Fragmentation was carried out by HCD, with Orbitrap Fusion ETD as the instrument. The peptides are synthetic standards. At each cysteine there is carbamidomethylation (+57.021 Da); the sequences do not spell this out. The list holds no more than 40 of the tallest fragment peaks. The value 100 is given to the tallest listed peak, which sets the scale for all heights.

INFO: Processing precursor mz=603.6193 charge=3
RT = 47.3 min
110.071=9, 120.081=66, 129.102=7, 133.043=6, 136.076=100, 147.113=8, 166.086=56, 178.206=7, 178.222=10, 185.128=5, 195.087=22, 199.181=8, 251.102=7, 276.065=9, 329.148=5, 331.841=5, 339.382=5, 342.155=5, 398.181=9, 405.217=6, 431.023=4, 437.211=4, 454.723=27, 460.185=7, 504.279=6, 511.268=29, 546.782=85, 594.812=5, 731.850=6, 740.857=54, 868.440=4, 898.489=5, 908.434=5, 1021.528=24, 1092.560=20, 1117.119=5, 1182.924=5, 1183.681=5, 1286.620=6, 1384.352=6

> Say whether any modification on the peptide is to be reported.
No, none.

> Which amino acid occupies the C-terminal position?
F, that is, phenylalanine.

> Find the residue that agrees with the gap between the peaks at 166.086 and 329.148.
The match is tyrosine (Y): gap 163.062, residue mass 163.063.

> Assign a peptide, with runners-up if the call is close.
{"GHFNTTHLLALCDYF": "99%"}

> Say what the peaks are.
166.086: y1
329.148: y2
195.087: b2
342.155: b3
398.181: b7 2+
908.434: b8
454.723: b8 2+
1021.528: b9
511.268: b9 2+
1092.560: b10
546.782: b10 2+
740.857: b13 2+
594.812: b11-NH3 2+
731.850: b13-H2O 2+
185.128: int LA
276.065: int CD
460.185: int ALCD
110.071: immonium H
120.081: immonium F
133.043: immonium C(cam)
136.076: immonium Y

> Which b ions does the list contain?
b2, b3, b7, b8, b9, b10 and b13.

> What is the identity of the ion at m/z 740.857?
That's b13 2+ at m/z 740.857, in other words the first 13 residues (GHFNTTHLLALCD), charge 2+.

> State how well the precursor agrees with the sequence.
The computed m/z is 603.6190; the error is therefore +0.5 ppm.